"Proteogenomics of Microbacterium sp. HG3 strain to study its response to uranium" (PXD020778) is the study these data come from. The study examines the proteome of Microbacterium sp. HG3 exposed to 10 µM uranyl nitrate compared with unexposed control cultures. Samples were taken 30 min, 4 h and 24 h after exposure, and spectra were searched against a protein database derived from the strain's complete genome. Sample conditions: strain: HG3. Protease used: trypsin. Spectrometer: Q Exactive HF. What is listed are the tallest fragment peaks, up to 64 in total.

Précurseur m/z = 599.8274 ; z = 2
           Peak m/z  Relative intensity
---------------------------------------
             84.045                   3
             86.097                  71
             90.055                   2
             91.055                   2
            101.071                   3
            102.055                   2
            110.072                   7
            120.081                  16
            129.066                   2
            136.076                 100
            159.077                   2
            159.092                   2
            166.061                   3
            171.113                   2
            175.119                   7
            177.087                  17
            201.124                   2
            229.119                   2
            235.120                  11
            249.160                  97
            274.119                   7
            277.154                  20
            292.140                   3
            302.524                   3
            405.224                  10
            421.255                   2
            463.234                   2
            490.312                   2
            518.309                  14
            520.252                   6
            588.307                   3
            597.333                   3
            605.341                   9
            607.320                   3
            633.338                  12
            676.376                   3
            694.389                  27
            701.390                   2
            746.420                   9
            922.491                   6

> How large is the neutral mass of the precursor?
1197.640 Da = 2 × (m/z − 1.00728).

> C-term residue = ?
The residue is alanine (A).

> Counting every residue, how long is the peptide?
Its length is 11 residues.

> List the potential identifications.
YIIDPHGLISA - near certain

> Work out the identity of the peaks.
immonium L/I: 86.097
y1: 90.055
immonium H: 110.072
immonium Y: 136.076
y2-18: 159.077
int. GL: 171.113
y2: 177.087
int. IS: 201.124
int. ID: 229.119
int. PH: 235.120
a2: 249.160
b2: 277.154
int. PHG: 292.140
int. PHGL: 405.224
int. HGLI: 421.255
int. PHGLI: 518.309
y6: 597.333
int. PHGLIS: 605.341
y7-18: 676.376
y7: 694.389
y9: 922.491